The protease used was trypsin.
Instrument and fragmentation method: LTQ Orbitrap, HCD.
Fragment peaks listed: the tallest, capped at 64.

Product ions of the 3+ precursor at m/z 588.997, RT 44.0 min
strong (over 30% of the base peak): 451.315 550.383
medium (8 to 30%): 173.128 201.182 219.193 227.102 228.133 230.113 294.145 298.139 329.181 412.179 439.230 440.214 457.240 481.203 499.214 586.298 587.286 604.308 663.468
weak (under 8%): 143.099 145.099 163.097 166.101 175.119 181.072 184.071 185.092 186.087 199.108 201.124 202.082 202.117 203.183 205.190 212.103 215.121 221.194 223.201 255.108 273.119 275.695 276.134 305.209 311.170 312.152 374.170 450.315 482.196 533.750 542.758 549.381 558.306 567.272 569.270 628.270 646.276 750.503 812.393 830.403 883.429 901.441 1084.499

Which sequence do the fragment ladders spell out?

For the precursor at m/z 588.997 in charge state 3+, the neutral mass is 1763.969 Da.

y ions, from the C-terminus, starting at water plus a proton (19.018):
y1 451.315: +432.297 = K(+304.21)
y2 550.383: +99.068 = V
y3 663.468: +113.085 = L/I
y4 750.503: +87.035 = S
Going from the last y ion to the whole peptide (MH+): 1014.47 = a stretch that the mass alone does not identify

b ladder (N-terminus first), start = proton (1.007):
b2 230.113: +229.106 = a gap that could be Q + T
b3 329.181: +99.068 = V
b4 457.240: +128.059 = Q
b5 604.308: +147.068 = F
b7 830.403: +226.095 = a gap that could be E + P
b8 901.441: +71.038 = A

The complement of y 750.503 lies 114.04 from b 901.441: N

Partial sequence: [229.106]VQF[226.095]ANSLVK[iTRAQ8plex]. L stands for leucine or isoleucine, which have the same mass.

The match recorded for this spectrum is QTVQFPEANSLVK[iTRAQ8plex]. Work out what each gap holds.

The gap of 229.106 is QT, calculated 229.106.
The gap of 226.095 is PE, calculated 226.095.
Total: 1763.972 Da calculated, 1763.969 Da from the precursor.

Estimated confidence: confident
Matched peaks:
  451.315 y1
  550.383 y2
  586.298 b5-H2O
  587.286 b5-NH3
  227.102 PE internal
  604.308 b5
  440.214 b4-NH3
  663.468 y3
  329.181 b3
  499.214 PEANS internal
  298.139 PEA internal
  439.230 b4-H2O
  412.179 PEAN internal
  228.133 VQ internal
  457.240 b4
  230.113 b2
  173.128 TV-CO internal
  311.170 b3-H2O
  750.503 y4
  305.209 whole tag
  812.393 b7-H2O
  830.403 b7
  212.103 b2-H2O
  255.108 ANS-H2O internal
  883.429 b8-H2O
  199.108 PE-CO internal
  1084.499 b10-H2O
  201.124 TV internal
  312.152 b3-NH3
  186.087 AN internal
  275.695 y2++
  901.441 b8
  184.071 NS-H2O internal
  202.082 NS internal
  374.170 FPE internal
  276.134 QF internal
  202.117 a2
  273.119 ANS internal